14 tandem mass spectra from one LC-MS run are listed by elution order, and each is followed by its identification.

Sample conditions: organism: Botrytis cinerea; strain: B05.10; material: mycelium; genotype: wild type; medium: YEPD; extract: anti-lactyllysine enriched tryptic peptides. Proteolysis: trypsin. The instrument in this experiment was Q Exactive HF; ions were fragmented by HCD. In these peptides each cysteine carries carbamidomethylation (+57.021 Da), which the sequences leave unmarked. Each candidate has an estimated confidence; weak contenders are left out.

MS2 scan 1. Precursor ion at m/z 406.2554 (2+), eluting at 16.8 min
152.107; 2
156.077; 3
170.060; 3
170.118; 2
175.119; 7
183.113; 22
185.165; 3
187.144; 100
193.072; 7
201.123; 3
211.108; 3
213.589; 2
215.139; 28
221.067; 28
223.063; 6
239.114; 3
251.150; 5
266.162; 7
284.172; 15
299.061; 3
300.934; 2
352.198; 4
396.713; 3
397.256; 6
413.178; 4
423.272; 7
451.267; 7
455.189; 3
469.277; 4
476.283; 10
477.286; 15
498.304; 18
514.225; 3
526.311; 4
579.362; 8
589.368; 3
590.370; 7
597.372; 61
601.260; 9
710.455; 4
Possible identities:
1. TLVTLHK	0.98
Calculated monoisotopic mass: 810.4963 Da | Mass error: -0.1 ppm | Share of listed intensity explained: 67% | Backbone bonds with an ion: 5 of 6 | Measured neutral mass: 810.496 Da | Order not fixed by the main ion series: H6-K7
Interpreted peaks:
* 284.17 = y2
* 397.26 = y3
* 498.30 = y4
* 597.37 = y5
* 710.46 = y6
* 215.14 = b2
* 266.16 = y2-H2O
* 579.36 = y5-H2O
* 187.14 = a2
* 183.11 = internal VT-H2O
* 201.12 = internal VT
* 251.15 = internal LH
* 352.20 = internal TLH
* 451.27 = internal VTLH

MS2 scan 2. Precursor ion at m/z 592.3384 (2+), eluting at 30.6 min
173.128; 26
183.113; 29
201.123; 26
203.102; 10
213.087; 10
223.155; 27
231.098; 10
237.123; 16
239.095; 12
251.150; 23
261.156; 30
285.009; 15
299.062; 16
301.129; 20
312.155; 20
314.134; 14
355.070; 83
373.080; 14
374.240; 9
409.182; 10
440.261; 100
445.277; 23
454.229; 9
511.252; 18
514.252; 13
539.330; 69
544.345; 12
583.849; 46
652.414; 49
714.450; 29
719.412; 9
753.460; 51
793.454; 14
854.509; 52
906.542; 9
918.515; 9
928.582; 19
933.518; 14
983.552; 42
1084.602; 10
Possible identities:
1. VTETTIVPAPR	0.99
Calculated monoisotopic mass: 1182.6608 Da | Mass error: +1.2 ppm | Share of listed intensity explained: 51% | Backbone bonds with an ion: 7 of 10 | Measured neutral mass: 1182.662 Da | Order not fixed by the main ion series: P8-R11
Interpreted peaks:
* 440.26 = y4
* 539.33 = y5
* 652.41 = y6
* 753.46 = y7
* 854.51 = y8
* 983.55 = y9
* 1084.60 = y10
* 201.12 = b2
* 183.11 = b2-H2O
* 312.16 = b3-H2O
* 514.25 = b5-H2O
* 173.13 = a2
* 203.10 = internal TT
* 213.09 = internal TE-H2O
* 231.10 = internal TE

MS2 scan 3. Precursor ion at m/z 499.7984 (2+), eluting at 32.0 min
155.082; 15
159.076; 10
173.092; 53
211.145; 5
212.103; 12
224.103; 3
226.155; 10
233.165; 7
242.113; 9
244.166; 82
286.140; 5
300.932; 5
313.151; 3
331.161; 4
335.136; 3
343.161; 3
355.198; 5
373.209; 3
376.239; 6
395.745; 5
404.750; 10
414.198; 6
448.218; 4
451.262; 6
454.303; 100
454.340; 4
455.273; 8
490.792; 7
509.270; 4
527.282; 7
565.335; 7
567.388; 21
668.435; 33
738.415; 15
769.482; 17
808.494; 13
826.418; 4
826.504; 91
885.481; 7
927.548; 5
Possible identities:
1. ATGTTIPLPK	0.99
Calculated monoisotopic mass: 997.5808 Da | Mass error: +1.5 ppm | Share of listed intensity explained: 85% | Backbone bonds with an ion: 7 of 9 | Measured neutral mass: 997.582 Da | Order not fixed by the main ion series: P7-L8, P9-K10
Interpreted peaks:
* 244.17 = y2
* 454.30 = y4
* 567.39 = y5
* 668.44 = y6
* 769.48 = y7
* 826.50 = y8
* 927.55 = y9
* 173.09 = b2
* 331.16 = b4
* 226.16 = y2-H2O
* 376.24 = y7-H2O++
* 808.49 = y8-H2O
* 404.75 = y8-H2O++
* 455.27 = y9-H2O++
* 155.08 = b2-H2O
* 212.10 = b3-H2O
* 313.15 = b4-H2O
* 414.20 = b5-H2O
* 527.28 = b6-H2O
* 490.79 = precursor-H2O++
* 159.08 = internal TG
* 211.15 = internal IP
* 373.21 = internal GTTI

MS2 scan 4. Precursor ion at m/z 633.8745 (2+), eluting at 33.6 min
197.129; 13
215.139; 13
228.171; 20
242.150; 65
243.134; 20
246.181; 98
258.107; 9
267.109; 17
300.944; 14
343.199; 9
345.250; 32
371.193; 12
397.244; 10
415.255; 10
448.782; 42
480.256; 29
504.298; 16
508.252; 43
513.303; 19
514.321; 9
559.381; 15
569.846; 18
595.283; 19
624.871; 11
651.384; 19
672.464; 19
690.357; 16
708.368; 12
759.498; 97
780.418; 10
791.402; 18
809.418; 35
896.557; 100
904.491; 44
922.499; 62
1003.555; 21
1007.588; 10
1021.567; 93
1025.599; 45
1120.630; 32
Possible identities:
1. GAIEHSITLVVK	0.99
Calculated monoisotopic mass: 1265.7343 Da | Mass error: +0.1 ppm | Share of listed intensity explained: 94% | Backbone bonds with an ion: 10 of 11 | Measured neutral mass: 1265.734 Da | Order not fixed by the main ion series: G1-A2
Interpreted peaks:
* 246.18 = y2
* 345.25 = y3
* 559.38 = y5
* 672.46 = y6
* 759.50 = y7
* 896.56 = y8
* 448.78 = y8++
* 1025.60 = y9
* 513.30 = y9++
* 569.85 = y10++
* 242.15 = b3
* 371.19 = b4
* 508.25 = b5
* 595.28 = b6
* 708.37 = b7
* 809.42 = b8
* 922.50 = b9
* 1021.57 = b10
* 1120.63 = b11
* 228.17 = y2-H2O
* 1007.59 = y9-H2O
* 504.30 = y9-H2O++
* 690.36 = b7-H2O
* 791.40 = b8-H2O
* 904.49 = b9-H2O
* 1003.56 = b10-H2O
* 343.20 = a4
* 480.26 = a5
* 624.87 = precursor-H2O++
* 197.13 = internal IT-H2O
* 215.14 = internal IT
* 243.13 = internal IE
* 267.11 = internal EH
* 415.26 = internal SITL

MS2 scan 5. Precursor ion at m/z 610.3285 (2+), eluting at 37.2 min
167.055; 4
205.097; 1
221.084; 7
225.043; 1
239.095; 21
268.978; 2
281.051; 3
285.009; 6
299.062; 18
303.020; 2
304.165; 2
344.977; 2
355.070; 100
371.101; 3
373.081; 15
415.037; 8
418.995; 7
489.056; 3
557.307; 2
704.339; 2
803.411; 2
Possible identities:
1. FGVLVM[Oxidation]GPAGAGK	0.90
Calculated monoisotopic mass: 1218.6431 Da | Mass error: -0.5 ppm | Share of listed intensity explained: 4% | Backbone bonds with an ion: 5 of 12 | Measured neutral mass: 1218.642 Da | Order not fixed by the main ion series: F1-G2, G7-K13
Interpreted peaks:
* 557.31 = y7
* 704.34 = y8
* 803.41 = y9
* 205.10 = b2
* 304.17 = b3

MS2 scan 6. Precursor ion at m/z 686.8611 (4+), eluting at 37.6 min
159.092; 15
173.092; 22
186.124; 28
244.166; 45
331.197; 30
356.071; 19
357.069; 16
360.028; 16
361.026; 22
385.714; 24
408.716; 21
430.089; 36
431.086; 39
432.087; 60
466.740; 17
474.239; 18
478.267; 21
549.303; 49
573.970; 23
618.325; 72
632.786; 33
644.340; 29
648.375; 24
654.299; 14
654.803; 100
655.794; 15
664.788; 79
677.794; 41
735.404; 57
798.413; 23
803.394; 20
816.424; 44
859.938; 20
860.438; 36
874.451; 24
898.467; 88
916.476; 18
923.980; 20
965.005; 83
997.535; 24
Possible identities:
1. ATGKPYPTPLLGHHNYVYSVAFSPK	0.99
Calculated monoisotopic mass: 2743.4122 Da | Mass error: +1.1 ppm | Share of listed intensity explained: 56% | Backbone bonds with an ion: 14 of 24 | Measured neutral mass: 2743.415 Da | Order not fixed by the main ion series: A1-T2, G3-Y6, P7-T8, G12-Y16, P24-K25
Interpreted peaks:
* 244.17 = y2
* 331.20 = y3
* 478.27 = y4
* 549.30 = y5
* 648.38 = y6
* 735.40 = y7
* 898.47 = y8
* 997.54 = y9
* 803.39 = y14++
* 859.94 = y15++
* 916.48 = y16++
* 965.01 = y17++
* 173.09 = b2
* 618.33 = b6
* 816.42 = b8
* 408.72 = b8++
* 874.45 = b16++
* 923.98 = b17++
* 798.41 = b8-H2O
* 186.12 = internal GK
* 860.44 = y15++ M+1

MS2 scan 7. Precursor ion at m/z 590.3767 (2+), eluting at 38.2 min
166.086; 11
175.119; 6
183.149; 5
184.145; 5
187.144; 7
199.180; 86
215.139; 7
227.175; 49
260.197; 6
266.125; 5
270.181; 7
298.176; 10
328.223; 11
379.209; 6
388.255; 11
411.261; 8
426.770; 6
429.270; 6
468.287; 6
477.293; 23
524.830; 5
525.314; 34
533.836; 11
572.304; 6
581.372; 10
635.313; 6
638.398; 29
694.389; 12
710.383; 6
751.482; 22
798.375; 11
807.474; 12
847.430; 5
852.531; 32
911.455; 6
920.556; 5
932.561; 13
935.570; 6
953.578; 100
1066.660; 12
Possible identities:
1. ILTTLLHQLK	0.99
Calculated monoisotopic mass: 1178.7387 Da | Mass error: +0.1 ppm | Share of listed intensity explained: 81% | Backbone bonds with an ion: 8 of 9 | Measured neutral mass: 1178.739 Da | Order not fixed by the main ion series: L9-K10
Interpreted peaks:
* 260.20 = y2
* 388.26 = y3
* 525.31 = y4
* 638.40 = y5
* 751.48 = y6
* 852.53 = y7
* 426.77 = y7++
* 953.58 = y8
* 477.29 = y8++
* 1066.66 = y9
* 533.84 = y9++
* 227.18 = b2
* 328.22 = b3
* 429.27 = b4
* 920.56 = b8
* 935.57 = y8-H2O
* 468.29 = y8-H2O++
* 524.83 = y9-H2O++
* 411.26 = b4-H2O
* 199.18 = a2
* 581.37 = precursor-H2O++
* 187.14 = internal LT-CO
* 215.14 = internal LT
* 266.13 = internal HQ
* 379.21 = internal LHQ

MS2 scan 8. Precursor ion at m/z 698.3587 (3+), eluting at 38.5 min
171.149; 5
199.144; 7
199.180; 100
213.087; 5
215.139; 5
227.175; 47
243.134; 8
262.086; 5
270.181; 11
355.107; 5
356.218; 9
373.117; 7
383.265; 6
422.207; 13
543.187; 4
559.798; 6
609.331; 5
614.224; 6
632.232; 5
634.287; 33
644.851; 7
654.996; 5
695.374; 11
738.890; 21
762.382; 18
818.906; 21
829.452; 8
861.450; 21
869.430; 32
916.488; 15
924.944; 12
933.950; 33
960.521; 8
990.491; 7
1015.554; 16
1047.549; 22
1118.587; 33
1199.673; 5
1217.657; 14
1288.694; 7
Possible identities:
1. LLETCSTAVASVVKPDGSMK	0.99
Calculated monoisotopic mass: 2092.0544 Da | Mass error: -0.1 ppm | Share of listed intensity explained: 85% | Backbone bonds with an ion: 15 of 19 | Measured neutral mass: 2092.054 Da | Order not fixed by the main ion series: P15-D16, G17-K20
Interpreted peaks:
* 422.21 = y4
* 634.29 = y6
* 762.38 = y7
* 861.45 = y8
* 960.52 = y9
* 1047.55 = y10
* 1118.59 = y11
* 559.80 = y11++
* 1217.66 = y12
* 609.33 = y12++
* 1288.69 = y13
* 644.85 = y13++
* 695.37 = y14++
* 738.89 = y15++
* 818.91 = y16++
* 869.43 = y17++
* 933.95 = y18++
* 990.49 = y19++
* 227.18 = b2
* 356.22 = b3
* 924.94 = y18-H2O++
* 199.18 = a2
* 171.15 = internal VV-CO
* 199.14 = internal VV
* 213.09 = internal PD
* 215.14 = internal LE-CO
* 243.13 = internal LE
* 262.09 = internal TC

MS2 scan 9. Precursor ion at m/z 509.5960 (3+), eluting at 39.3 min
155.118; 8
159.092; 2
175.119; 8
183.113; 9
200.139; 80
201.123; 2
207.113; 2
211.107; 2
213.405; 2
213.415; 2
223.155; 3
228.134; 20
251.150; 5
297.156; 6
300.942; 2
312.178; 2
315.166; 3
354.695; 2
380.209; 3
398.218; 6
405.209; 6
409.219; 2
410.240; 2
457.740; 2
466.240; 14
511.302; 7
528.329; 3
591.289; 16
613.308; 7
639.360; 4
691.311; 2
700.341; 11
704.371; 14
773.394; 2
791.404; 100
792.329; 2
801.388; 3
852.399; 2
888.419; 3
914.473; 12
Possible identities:
1. HLFLQSTSFGYAR	0.99
Calculated monoisotopic mass: 1525.7678 Da | Mass error: -1.0 ppm | Share of listed intensity explained: 24% | Backbone bonds with an ion: 10 of 12 | Measured neutral mass: 1525.766 Da | Order not fixed by the main ion series: H1-L2, Y11-A12
Interpreted peaks:
* 175.12 = y1
* 409.22 = y3
* 466.24 = y4
* 613.31 = y5
* 700.34 = y6
* 801.39 = y7
* 888.42 = y8
* 251.15 = b2
* 398.22 = b3
* 511.30 = b4
* 639.36 = b5
* 914.47 = b8
* 457.74 = b8++
* 380.21 = b3-H2O
* 354.70 = b6-H2O++
* 223.16 = a2

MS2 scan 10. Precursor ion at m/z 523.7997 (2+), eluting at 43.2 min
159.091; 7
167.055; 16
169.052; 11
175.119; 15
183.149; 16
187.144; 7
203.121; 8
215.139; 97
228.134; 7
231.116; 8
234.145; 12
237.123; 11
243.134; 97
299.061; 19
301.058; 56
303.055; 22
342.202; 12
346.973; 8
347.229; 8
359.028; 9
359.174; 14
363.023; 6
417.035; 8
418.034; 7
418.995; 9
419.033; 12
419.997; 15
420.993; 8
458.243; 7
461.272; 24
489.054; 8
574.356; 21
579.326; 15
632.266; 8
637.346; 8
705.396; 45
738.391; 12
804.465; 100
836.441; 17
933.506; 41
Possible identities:
1. IEVMINISK	0.99
Calculated monoisotopic mass: 1045.5842 Da | Mass error: +0.6 ppm | Share of listed intensity explained: 61% | Backbone bonds with an ion: 7 of 8 | Measured neutral mass: 1045.585 Da | Order not fixed by the main ion series: S8-K9
Interpreted peaks:
* 234.15 = y2
* 347.23 = y3
* 461.27 = y4
* 574.36 = y5
* 705.40 = y6
* 804.47 = y7
* 933.51 = y8
* 243.13 = b2
* 342.20 = b3
* 215.14 = a2
* 203.12 = internal VM-CO
* 228.13 = internal IN
* 231.12 = internal VM
* 359.17 = internal MIN
* 458.24 = internal VMIN

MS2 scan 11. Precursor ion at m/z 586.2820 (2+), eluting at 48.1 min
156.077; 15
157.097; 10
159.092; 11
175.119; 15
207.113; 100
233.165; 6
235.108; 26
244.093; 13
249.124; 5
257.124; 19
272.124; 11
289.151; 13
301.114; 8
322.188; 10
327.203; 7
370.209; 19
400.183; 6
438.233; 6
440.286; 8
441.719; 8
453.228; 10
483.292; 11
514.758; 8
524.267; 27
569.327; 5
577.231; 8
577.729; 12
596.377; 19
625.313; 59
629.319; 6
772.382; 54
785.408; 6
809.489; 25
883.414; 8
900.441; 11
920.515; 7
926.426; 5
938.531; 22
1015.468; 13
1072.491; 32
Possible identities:
1. VGDQFTAMFR	0.99
Calculated monoisotopic mass: 1170.5492 Da | Mass error: +0.2 ppm | Share of listed intensity explained: 45% | Backbone bonds with an ion: 9 of 9 | Measured neutral mass: 1170.549 Da | Order not fixed by the main ion series: none
Interpreted peaks:
* 175.12 = y1
* 322.19 = y2
* 453.23 = y3
* 524.27 = y4
* 625.31 = y5
* 772.38 = y6
* 900.44 = y7
* 1015.47 = y8
* 1072.49 = y9
* 157.10 = b2
* 272.12 = b3
* 400.18 = b4
* 883.41 = y7-NH3
* 441.72 = y7-H2O++
* 244.09 = internal DQ
* 249.12 = internal FT
* 301.11 = internal GDQ

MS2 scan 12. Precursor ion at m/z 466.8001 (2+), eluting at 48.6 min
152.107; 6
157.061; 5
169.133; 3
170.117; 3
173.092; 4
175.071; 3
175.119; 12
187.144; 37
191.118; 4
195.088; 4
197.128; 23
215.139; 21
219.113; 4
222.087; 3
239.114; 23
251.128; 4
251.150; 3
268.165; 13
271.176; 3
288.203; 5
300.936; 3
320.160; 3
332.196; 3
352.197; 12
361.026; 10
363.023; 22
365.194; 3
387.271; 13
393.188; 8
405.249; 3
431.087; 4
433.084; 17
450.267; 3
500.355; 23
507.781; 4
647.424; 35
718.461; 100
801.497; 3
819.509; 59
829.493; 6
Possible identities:
1. ITAFLVIR	0.99
Calculated monoisotopic mass: 931.5855 Da | Mass error: +0.2 ppm | Share of listed intensity explained: 71% | Backbone bonds with an ion: 7 of 7 | Measured neutral mass: 931.586 Da | Order not fixed by the main ion series: none
Interpreted peaks:
* 175.12 = y1
* 288.20 = y2
* 387.27 = y3
* 500.36 = y4
* 647.42 = y5
* 718.46 = y6
* 819.51 = y7
* 215.14 = b2
* 271.18 = y2-NH3
* 801.50 = y7-H2O
* 197.13 = b2-H2O
* 268.17 = b3-H2O
* 187.14 = a2
* 173.09 = internal TA
* 191.12 = internal AF-CO
* 219.11 = internal AF
* 320.16 = internal TAF
* 332.20 = internal AFL

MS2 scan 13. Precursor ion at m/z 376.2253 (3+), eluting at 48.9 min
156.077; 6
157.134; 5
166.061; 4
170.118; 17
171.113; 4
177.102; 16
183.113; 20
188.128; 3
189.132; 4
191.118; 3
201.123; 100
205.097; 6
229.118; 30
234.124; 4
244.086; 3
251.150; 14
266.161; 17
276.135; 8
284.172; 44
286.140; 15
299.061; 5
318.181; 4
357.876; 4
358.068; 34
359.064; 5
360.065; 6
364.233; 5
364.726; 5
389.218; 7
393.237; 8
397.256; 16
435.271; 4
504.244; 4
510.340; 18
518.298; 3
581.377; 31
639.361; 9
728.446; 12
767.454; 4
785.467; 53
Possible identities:
1. LDLGFALIHK	0.99
Calculated monoisotopic mass: 1125.6546 Da | Mass error: -0.5 ppm | Share of listed intensity explained: 75% | Backbone bonds with an ion: 7 of 9 | Measured neutral mass: 1125.654 Da | Order not fixed by the main ion series: L1-D2, H9-K10
Interpreted peaks:
* 284.17 = y2
* 397.26 = y3
* 510.34 = y4
* 581.38 = y5
* 728.45 = y6
* 364.73 = y6++
* 785.47 = y7
* 393.24 = y7++
* 229.12 = b2
* 266.16 = y2-H2O
* 201.12 = a2
* 171.11 = internal LG
* 177.10 = internal GF-CO
* 205.10 = internal GF
* 251.15 = internal IH
* 276.14 = internal GFA
* 286.14 = internal DLG
* 318.18 = internal LGF
* 364.23 = internal LIH
* 389.22 = internal LGFA
* 435.27 = internal ALIH

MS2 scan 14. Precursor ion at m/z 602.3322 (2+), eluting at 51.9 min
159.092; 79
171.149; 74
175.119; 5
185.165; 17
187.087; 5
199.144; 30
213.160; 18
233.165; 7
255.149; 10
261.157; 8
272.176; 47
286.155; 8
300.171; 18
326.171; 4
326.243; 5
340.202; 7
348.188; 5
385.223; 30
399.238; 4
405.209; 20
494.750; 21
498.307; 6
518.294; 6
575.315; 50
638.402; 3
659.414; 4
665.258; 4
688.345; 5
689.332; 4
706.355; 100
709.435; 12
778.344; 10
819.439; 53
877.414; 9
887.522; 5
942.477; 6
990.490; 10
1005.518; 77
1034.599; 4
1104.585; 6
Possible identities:
1. VVWIMGLGSNK	0.99
Calculated monoisotopic mass: 1202.6482 Da | Mass error: +1.4 ppm | Share of listed intensity explained: 82% | Backbone bonds with an ion: 9 of 10 | Measured neutral mass: 1202.650 Da | Order not fixed by the main ion series: N10-K11
Interpreted peaks:
* 261.16 = y2
* 348.19 = y3
* 405.21 = y4
* 518.29 = y5
* 575.32 = y6
* 706.36 = y7
* 819.44 = y8
* 1005.52 = y9
* 1104.59 = y10
* 199.14 = b2
* 385.22 = b3
* 498.31 = b4
* 688.35 = y7-H2O
* 689.33 = y7-NH3
* 494.75 = y9-NH3++
* 171.15 = a2
* 272.18 = internal WI-CO
* 286.16 = internal VW
* 300.17 = internal WI
* 399.24 = internal VWI
* 159.09 = imm. W